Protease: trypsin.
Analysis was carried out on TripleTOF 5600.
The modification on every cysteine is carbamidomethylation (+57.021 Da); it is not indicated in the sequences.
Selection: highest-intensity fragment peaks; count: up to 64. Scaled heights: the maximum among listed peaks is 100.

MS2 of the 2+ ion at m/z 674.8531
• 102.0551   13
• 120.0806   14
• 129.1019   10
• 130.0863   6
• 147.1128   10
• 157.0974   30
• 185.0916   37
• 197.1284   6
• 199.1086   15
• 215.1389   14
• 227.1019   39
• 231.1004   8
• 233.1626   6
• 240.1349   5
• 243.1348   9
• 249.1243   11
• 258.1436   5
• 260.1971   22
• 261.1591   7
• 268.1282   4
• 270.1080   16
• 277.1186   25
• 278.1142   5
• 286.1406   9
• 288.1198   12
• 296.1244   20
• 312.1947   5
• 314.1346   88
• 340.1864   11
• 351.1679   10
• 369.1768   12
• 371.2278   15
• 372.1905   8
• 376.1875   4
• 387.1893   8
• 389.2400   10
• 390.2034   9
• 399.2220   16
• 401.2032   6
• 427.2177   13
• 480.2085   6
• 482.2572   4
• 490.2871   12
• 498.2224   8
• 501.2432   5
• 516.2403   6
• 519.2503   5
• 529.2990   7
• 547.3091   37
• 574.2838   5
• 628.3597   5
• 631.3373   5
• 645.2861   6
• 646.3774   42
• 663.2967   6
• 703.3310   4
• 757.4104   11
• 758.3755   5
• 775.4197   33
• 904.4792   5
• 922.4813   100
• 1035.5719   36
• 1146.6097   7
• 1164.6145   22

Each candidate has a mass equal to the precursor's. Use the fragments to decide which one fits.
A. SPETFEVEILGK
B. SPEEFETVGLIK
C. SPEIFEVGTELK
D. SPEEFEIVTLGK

C
Matching b and y ions: 6 for A, 7 for B, 16 for C and 6 for D.

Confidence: 99%
Peak identities: immonium E 102.06; immonium F 120.08; y1-18 129.10; y1-17 130.09; y1 147.11; a2 157.10; b2 185.09; int. PE-28 199.11; int. EI-28 215.14; int. PE 227.10; int. IF-28 233.16; int. VGT-18 240.13; int. EI 243.13; int. FE-28 249.12; int. VGT 258.14; y2 260.20; int. IF 261.16; int. GTE-18 270.11; int. FE 277.12; a3 286.14; int. GTE 288.12; b3-18 296.12; b3 314.13; int. PEI 340.19; y3-18 371.23; int. EIF-18 372.19; int. FEV 376.19; int. EVGT 387.19; y3 389.24; int. EIF 390.20; a4 399.22; int. GTEL 401.20; b4 427.22; y4 490.29; y5-18 529.30; y5 547.31; b5 574.28; y11^2+ 631.34; y6 646.38; b6 703.33; y7-18 757.41; y7 775.42; y8-18 904.48; y8 922.48; y9 1035.57; y10-18 1146.61; y10 1164.61